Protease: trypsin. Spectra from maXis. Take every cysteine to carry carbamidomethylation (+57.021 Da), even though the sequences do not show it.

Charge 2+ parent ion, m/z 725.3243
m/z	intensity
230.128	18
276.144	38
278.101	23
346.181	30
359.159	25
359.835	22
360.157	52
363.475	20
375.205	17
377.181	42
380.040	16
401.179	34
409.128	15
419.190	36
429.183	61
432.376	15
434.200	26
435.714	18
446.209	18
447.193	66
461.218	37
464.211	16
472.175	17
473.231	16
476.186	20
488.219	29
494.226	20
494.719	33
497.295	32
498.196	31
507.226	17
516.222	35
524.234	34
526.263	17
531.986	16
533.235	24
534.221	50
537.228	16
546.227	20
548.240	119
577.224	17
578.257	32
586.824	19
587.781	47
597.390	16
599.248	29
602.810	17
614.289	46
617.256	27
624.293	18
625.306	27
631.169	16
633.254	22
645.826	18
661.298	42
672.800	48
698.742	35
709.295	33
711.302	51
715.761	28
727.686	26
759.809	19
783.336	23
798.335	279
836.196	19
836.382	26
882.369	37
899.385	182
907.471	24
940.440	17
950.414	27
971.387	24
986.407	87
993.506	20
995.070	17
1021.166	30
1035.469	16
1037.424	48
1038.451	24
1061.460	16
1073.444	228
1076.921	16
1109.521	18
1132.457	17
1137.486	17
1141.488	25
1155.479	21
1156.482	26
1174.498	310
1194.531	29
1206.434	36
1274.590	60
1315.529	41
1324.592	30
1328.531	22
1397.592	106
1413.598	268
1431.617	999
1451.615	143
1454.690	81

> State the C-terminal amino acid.
Serine, written S.

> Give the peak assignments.
y3 = 278.101, y4 = 434.200, y5 = 548.240, y6 = 711.302, y7 = 798.335, y8 = 899.385, y9 = 986.407, y10 = 1073.444, y10(2+) = 537.228, y11 = 1174.498, y12(2+) = 661.298, b3 = 377.181, b4 = 464.211, b12(2+) = 672.800, y8-17 = 882.369, y11-18 = 1156.482, b3-17 = 360.157, b4-18 = 446.209, b4-17 = 447.193, b5-18 = 533.235, b5-17 = 534.221, b10-17(2+) = 578.257

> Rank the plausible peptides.
1. QFTSSTSYNRGDS, probability 0.90